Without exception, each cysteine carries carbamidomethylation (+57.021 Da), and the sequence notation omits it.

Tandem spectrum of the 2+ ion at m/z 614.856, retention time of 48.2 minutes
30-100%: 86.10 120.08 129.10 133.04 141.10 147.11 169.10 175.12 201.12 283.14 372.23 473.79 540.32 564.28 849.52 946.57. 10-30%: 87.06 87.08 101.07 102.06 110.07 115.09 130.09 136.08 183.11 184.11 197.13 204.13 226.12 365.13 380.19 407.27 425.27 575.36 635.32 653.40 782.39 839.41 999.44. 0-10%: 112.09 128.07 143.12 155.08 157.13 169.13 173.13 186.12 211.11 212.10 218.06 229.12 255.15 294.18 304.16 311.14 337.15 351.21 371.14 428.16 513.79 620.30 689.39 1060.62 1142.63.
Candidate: PANPPVLPAPQK
Estimated confidence: confident
Molecular formula: C57H93N15O15
Theoretical neutral mass: 1227.6976 Da
Matched intensity: 61%
Bond coverage: 7 of 11
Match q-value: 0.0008
From protein: Endoplasmic reticulum mannosyl-oligosaccharide 1,2-alpha-mannosidase (MAN1B1, Q9UKM7)
Residues: 130-141
Precursor neutral mass: 1227.697 Da
Order not fixed by the main ion series: P1-A2, P5-V6, P8-A9, P10-Q11
Assignments: imm L/I at 86.10 | imm N at 87.06 | imm Q at 101.07 | y1-H2O at 129.10 | y1-NH3 at 130.09 | a2 at 141.10 | y1 at 147.11 | b2 at 169.10 | internal PV-CO at 169.13 | internal NP-CO at 184.11 | internal PV at 197.13 | internal NP at 212.10 | internal PQ at 226.12 | a3 at 255.15 | b3 at 283.14 | internal PPV at 294.18 | y3 at 372.23 | b4 at 380.19 | internal PPVL at 407.27 | y8(2+) at 425.27 | y9(2+) at 473.79 | y5 at 540.32 | internal PPVLPA at 575.36 | y6 at 653.40 | y8 at 849.52 | y9 at 946.57 | y10 at 1060.62

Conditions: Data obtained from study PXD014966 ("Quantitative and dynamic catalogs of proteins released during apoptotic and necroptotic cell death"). Sample origin: Homo sapiens. Sample details: time: 3 h; method: label-free. The protease here was trypsin. Fragmentation | HCD.